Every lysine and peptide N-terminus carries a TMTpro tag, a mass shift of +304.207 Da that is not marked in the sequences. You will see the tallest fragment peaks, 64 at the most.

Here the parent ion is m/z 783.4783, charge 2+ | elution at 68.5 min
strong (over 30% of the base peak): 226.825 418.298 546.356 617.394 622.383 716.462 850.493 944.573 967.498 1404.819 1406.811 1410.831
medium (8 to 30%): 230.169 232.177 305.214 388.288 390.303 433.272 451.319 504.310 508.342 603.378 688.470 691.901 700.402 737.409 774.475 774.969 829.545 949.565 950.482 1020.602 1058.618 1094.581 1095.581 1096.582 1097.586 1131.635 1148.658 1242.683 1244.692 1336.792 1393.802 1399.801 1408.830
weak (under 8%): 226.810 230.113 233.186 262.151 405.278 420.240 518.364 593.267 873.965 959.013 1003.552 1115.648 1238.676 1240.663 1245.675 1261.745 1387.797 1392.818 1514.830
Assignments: 451.319 y1+, 508.342 y2+, 622.383 y3+, 737.409 y4+, 850.493 y5+, 949.565 y6+, 1020.602 y7+, 1148.658 y8+, 418.298 b1+, 546.356 b2+, 617.394 b3+, 716.462 b4+, 829.545 b5+, 944.573 b6+, 1058.618 b7+, 1131.635 y8-NH3+, 390.303 a1+, 518.364 a2+, 688.470 a4+, 774.475 precursor-H2O++, 774.969 precursor-NH3++, 305.214 whole tag
Top hit: LQAVLDNGK
Certainty: 99%
Not ruled out: none close
PTMs: only the fixed ones; Error: -0.9 ppm; Explained intensity: 48%; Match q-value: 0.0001; Precursor neutral mass: 1564.942 Da; Stretches of unproven order: none
Looks chimeric with: QAVTMDKPFLNAYSR/3 at m/z 783.77, with 262.151 y2+, 504.310 b2+, 603.378 b3+, 967.498 y8+, 1399.801 y9+, 1514.830 y10+

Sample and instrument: Digestion enzyme: trypsin. Instrument for these spectra: Orbitrap Fusion Lumos.